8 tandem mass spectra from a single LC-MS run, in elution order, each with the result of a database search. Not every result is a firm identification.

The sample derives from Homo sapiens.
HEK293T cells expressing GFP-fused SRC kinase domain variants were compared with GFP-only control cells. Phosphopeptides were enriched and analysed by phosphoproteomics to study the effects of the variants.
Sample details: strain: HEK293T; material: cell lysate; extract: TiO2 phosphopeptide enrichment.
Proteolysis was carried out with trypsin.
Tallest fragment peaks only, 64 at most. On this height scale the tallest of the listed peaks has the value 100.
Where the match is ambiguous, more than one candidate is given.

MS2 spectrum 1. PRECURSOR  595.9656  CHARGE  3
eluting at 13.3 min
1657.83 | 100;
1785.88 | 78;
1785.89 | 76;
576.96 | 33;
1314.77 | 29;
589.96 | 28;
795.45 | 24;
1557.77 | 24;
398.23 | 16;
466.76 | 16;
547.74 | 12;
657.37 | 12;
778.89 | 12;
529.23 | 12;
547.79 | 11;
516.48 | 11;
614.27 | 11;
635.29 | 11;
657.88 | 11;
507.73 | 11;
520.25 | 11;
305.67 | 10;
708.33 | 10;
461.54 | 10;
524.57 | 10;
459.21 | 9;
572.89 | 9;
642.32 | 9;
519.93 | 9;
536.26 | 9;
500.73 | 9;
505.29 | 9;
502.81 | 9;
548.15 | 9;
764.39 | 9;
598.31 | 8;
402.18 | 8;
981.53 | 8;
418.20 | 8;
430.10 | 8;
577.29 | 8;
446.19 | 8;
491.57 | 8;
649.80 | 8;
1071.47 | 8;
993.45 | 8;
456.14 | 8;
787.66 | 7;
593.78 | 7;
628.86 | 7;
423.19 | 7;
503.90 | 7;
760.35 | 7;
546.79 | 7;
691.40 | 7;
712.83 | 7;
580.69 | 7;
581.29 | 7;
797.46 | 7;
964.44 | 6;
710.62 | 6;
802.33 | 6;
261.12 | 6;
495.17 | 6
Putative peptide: GATY[Phospho]GKPVHHGVNQLK
Probability correct: 90%
Marked peaks: 795.45 (y(7)), 398.23 (y(7)^2+), 466.76 (y(8)^2+ +H), 628.86 (y(11)^2+ +KPV), 657.37 (y(12)^2+ +G), 778.89 (y(13)^2+ +Y[Phospho]), 1657.83 (y(14) +T), 589.96 (precursor-18^3+), 1785.88 (precursor)

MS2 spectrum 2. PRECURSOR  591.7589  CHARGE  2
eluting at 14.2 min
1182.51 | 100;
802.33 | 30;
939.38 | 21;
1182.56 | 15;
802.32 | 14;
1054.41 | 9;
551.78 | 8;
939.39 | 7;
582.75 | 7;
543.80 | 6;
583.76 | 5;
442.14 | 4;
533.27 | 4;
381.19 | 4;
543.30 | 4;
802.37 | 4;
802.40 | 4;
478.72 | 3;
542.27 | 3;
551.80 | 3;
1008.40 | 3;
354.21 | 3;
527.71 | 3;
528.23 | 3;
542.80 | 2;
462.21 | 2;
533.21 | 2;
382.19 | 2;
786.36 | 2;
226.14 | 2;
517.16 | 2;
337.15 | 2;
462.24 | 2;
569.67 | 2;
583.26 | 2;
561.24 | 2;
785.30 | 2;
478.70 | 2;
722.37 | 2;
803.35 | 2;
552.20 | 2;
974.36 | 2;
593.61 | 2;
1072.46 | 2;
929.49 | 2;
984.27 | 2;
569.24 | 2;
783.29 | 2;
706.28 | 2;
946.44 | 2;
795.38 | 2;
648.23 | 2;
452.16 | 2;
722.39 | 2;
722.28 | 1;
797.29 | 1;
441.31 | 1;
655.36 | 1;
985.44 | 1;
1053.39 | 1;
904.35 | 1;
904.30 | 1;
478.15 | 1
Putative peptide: KDHPY[Phospho]TWR
Probability correct: 99%
Marked peaks: 462.24 (y(3) +TWR), 802.33 (y(5) +PY[Phospho]), 939.39 (y(6) +H), 1054.41 (y(7) +D), 527.71 (y(7)^2+), 381.19 (b(3) +KDH), 1008.40 (b(7)), 785.30 (y(5)-17), 582.75 (precursor-18^2+), 1182.51 (precursor)

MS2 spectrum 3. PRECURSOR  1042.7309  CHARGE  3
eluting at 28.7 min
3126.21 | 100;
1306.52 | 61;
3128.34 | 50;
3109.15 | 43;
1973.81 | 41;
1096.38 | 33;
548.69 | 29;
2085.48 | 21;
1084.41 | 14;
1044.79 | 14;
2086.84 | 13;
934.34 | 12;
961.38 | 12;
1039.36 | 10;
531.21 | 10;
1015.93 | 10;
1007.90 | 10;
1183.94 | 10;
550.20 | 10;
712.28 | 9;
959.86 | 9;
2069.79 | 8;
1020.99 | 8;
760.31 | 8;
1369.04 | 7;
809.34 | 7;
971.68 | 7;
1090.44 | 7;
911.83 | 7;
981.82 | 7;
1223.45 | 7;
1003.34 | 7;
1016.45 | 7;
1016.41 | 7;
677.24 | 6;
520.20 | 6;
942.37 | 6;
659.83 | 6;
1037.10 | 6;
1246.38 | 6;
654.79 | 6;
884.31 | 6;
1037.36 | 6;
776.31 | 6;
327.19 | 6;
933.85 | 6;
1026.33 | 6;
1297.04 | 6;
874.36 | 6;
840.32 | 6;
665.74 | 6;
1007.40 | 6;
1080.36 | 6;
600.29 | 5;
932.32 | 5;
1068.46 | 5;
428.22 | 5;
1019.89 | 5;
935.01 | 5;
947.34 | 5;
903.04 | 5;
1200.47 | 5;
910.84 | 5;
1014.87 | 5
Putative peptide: GDSGVDTQNSEGNADEEDPLGPNC[Carbamidomethyl]YY[Phospho]DK
Probability correct: 45%
Runners-up: GDSGVDTQNSEGNADEEDPLGPNC[Carbamidomethyl]Y[Phospho]YDK (prob. 45%)
The doubt is over which residue is modified.
Marked peaks for the leading candidate: 1039.36 (y(7)), 1096.38 (y(8) +G), 548.69 (y(8)^2+), 1306.52 (y(10) +PL), 840.32 (y(13)^2+ +EED), 1183.94 (y(20)^2+), 531.21 (b(6)), 760.31 (b(8) +TQ), 874.36 (b(9) +N), 961.38 (b(10) +S), 1090.44 (b(11) +E), 2069.79 (b(21)-18)

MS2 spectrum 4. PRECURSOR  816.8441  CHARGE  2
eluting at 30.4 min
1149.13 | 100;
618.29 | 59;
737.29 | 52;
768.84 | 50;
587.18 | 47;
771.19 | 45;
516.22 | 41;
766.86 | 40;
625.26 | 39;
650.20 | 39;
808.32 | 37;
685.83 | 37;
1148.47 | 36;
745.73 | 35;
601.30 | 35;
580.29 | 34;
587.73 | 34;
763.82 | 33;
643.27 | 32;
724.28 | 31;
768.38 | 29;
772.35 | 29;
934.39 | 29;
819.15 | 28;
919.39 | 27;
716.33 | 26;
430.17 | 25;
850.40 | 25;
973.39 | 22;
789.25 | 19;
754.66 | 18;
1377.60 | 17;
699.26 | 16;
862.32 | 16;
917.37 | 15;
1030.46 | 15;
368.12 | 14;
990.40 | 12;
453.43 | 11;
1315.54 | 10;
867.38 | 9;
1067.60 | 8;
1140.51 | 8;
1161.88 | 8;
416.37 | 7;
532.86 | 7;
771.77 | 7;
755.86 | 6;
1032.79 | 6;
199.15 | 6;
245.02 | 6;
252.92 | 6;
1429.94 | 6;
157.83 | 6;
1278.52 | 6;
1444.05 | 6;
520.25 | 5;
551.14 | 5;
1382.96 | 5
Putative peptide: WNENVQYLS[Phospho]EDR
Probability correct: 90%
Marked peaks: 699.26 (y(5)), 862.32 (y(6) +Y), 990.40 (y(7) +Q), 430.17 (b(3) +WNE), 643.27 (b(5) +NV), 934.39 (b(7) +QY), 601.30 (y(5)-98), 973.39 (y(7)-17), 1315.54 (y(10)-17), 625.26 (b(5)-18), 917.37 (b(7)-17), 1030.46 (b(8)-17), 808.32 (precursor-17^2+)

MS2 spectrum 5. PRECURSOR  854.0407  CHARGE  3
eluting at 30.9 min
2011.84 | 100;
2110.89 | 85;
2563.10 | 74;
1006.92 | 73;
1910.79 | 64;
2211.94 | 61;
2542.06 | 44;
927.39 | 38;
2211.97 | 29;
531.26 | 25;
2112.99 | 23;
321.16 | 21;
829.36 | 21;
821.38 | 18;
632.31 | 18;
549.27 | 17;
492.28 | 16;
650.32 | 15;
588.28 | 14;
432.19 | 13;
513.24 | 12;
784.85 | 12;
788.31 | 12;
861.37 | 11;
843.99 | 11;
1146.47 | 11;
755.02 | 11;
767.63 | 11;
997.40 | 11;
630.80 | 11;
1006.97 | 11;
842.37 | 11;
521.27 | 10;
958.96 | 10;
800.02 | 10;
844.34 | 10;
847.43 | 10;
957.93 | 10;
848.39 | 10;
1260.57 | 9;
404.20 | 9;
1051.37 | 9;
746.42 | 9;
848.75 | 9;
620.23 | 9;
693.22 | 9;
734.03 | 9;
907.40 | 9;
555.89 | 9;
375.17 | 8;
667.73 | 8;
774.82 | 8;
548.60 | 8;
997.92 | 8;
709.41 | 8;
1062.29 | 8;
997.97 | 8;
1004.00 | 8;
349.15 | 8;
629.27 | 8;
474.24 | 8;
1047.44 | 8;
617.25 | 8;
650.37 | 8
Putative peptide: GSGFTVTGGTEELPEEEGGGGS[Phospho]GGRR
Probability correct: 60%
Marked peaks: 927.39 (y(18)^2+), 1910.79 (y(19) +G), 2011.84 (y(20) +T), 2211.94 (y(22) +TV), 349.15 (b(4)), 549.27 (b(6) +TV), 650.32 (b(7) +T), 774.82 (y(15)-18^2+), 1006.97 (y(21)-98^2+), 1047.44 (y(21)-17^2+), 432.19 (b(5)-18), 531.26 (b(6)-18), 632.31 (b(7)-18), 521.27 (a(6)), 821.38 (precursor-98^3+)

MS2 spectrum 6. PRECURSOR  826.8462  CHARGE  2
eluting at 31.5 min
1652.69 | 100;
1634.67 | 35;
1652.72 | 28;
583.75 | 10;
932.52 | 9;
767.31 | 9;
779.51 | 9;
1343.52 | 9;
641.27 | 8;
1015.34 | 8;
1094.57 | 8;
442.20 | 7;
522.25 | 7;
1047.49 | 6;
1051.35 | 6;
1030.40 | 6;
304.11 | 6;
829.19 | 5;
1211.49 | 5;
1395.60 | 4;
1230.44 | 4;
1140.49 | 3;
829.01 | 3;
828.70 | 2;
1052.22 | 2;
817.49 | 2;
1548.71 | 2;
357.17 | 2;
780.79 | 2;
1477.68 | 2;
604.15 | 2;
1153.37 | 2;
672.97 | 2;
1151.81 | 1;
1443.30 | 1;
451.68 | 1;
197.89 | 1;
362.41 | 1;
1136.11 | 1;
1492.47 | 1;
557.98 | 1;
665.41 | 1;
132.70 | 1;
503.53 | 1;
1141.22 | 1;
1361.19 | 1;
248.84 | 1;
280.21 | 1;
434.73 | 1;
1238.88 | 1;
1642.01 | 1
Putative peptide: EQAVIPLTDS[Phospho]EY[Phospho]K
Probability correct: 30%
Runners-up: EQAVIPLT[Phospho]DSEY[Phospho]K (prob. 15%)
The doubt is over which residue is modified.
Marked peaks for the leading candidate: 1015.34 (y(7)), 1395.60 (y(11)), 1652.69 (precursor)

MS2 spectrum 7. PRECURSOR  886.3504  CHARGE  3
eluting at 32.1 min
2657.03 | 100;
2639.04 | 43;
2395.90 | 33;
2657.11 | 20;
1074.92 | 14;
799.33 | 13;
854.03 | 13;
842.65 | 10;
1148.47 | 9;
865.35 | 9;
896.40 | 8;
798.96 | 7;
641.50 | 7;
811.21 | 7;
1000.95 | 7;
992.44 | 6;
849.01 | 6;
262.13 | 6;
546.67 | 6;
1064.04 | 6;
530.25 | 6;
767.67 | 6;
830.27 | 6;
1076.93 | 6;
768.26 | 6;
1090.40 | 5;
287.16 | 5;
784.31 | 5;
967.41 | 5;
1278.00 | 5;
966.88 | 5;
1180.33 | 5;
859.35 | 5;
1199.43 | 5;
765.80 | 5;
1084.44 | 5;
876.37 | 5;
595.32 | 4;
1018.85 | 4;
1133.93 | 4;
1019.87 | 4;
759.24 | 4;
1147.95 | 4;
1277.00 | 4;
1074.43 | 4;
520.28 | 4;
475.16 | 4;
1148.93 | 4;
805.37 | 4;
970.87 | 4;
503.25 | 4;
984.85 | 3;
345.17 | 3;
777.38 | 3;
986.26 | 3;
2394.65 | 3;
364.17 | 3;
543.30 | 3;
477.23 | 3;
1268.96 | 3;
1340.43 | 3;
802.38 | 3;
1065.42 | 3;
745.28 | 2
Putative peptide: NFTM[Oxidation]DTESSVY[Phospho]NFEGEDYREK
Probability correct: 75%
Runners-up: NFTM[Oxidation]DTESS[Phospho]VYNFEGEDYREK (prob. 10%)
The doubt is over which residue is modified.
Marked peaks for the leading candidate: 595.32 (y(4)), 896.40 (y(7) +GED), 1074.43 (y(17)^2+), 1147.95 (y(18)^2+ +M[Oxidation]), 2395.90 (y(19) +T), 1065.42 (y(17)-18^2+), 2657.03 (precursor)

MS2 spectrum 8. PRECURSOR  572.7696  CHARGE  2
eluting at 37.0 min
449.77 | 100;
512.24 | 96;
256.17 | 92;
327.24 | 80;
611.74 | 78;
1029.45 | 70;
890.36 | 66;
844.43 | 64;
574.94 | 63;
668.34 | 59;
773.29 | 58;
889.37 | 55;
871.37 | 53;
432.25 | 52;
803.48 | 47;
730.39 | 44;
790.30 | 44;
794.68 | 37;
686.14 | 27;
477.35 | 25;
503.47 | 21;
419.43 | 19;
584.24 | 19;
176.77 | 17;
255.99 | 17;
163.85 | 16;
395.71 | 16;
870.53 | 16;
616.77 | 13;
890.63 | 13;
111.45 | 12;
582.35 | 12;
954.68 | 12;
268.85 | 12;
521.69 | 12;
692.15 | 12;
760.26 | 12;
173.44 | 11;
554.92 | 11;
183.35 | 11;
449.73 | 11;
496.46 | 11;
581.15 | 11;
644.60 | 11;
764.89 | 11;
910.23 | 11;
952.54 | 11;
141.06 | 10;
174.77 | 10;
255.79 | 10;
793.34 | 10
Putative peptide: AALVDY[Phospho]LDGK
Probability correct: 90%
Marked peaks: 432.25 (y(4)), 790.30 (y(6) +DY[Phospho]), 889.37 (y(7) +V), 256.17 (b(3) +AAL), 871.37 (y(7)-18)